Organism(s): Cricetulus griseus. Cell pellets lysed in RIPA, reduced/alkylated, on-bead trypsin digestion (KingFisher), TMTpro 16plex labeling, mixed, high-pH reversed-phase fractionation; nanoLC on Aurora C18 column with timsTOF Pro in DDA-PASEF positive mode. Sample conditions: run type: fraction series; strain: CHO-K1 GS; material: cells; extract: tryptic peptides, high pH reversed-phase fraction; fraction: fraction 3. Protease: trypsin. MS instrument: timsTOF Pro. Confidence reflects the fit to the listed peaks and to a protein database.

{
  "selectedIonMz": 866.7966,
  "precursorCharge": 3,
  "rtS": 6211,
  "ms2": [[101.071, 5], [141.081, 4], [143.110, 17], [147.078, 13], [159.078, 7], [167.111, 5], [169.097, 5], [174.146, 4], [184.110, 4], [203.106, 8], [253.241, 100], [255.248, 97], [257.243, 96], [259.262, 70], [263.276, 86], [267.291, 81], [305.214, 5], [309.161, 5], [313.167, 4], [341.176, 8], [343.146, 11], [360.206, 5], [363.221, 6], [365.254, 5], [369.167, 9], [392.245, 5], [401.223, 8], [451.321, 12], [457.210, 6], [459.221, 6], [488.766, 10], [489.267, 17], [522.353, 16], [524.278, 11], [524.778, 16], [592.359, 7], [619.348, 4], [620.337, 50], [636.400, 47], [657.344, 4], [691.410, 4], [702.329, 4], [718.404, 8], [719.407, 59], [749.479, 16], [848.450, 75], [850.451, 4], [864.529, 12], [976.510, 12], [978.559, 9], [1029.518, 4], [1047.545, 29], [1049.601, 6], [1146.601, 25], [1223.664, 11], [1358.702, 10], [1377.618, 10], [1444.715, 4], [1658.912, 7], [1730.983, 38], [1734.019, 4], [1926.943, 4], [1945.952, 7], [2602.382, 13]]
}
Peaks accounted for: 101.071 (imm. Q), 305.214 (intact tag), 392.245 (b1+), 451.321 (y1+), 457.210 (int. PMVE), 522.353 (y2+), 620.337 (b3+), 636.400 (y3+), 691.410 (a4+), 719.407 (b4+), 749.479 (y4+), 848.450 (b5+), 976.510 (b6+), 978.559 (y6+), 1029.518 (b7-H2O+), 1047.545 (b7+), 1049.601 (y7+), 1146.601 (b8+), 1223.664 (y9+), 1358.702 (b10-NH3+), 1444.715 (b11-H2O+), 1945.952 (b16-NH3+)
Top candidate: [TMTpro]-SPMVEQAVQTSSADNLNAK[TMTpro] - 0.99
Chemical formula: C97[13C]14H186N26[15N]4O38S; Precursor mass error: +2.4 ppm; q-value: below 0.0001; Order taken from the database: P2-M3, Q9-T10, D14-N15